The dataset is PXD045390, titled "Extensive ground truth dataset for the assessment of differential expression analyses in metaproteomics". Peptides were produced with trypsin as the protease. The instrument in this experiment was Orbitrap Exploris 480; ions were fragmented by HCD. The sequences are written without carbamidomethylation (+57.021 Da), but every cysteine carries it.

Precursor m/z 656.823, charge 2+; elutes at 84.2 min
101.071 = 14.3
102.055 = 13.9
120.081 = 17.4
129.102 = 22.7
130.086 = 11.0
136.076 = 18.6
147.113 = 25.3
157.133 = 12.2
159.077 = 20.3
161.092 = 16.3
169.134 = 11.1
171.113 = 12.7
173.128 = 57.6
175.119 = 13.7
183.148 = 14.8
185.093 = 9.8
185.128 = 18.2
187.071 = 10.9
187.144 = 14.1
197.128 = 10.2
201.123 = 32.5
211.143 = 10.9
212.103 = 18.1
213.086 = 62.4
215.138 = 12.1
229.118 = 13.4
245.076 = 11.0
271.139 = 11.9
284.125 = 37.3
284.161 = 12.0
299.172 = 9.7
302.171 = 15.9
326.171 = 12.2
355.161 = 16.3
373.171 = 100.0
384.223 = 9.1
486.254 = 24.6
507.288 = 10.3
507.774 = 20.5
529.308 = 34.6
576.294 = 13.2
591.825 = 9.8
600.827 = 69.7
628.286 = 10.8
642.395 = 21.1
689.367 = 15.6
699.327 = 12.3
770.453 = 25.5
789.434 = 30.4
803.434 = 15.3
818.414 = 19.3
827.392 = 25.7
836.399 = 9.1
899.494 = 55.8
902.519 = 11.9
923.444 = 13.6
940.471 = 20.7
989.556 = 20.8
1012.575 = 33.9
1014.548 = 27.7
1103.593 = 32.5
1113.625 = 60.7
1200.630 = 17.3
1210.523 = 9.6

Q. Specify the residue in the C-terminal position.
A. It is alanine (A).

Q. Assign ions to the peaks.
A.
101.071: immonium Q
102.055: immonium E
161.092: y2
201.123: a2
229.118: b2
271.139: int AQA
284.125: int PDA
326.171: int LPD
355.161: y4-H2O
373.171: y4
384.223: int AAQL
486.254: y5
628.286: b6
699.327: b7
827.392: b8
923.444: b9-NH3
940.471: b9

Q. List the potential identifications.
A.
1. LDEAQAAQLPDAA - 99%

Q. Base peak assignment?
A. What appears at m/z 373.171 is y4, namely the last 4 residues (PDAA), charge 1+.

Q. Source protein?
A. DNA-directed RNA polymerase subunit beta (rpoB, Q1MIE9, Rhizobium johnstonii), residues 1366 to 1378; it is shared, with other genes numbering 1.

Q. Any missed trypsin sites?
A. Missed cleavages: none.

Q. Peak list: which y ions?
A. y2, y4 and y5.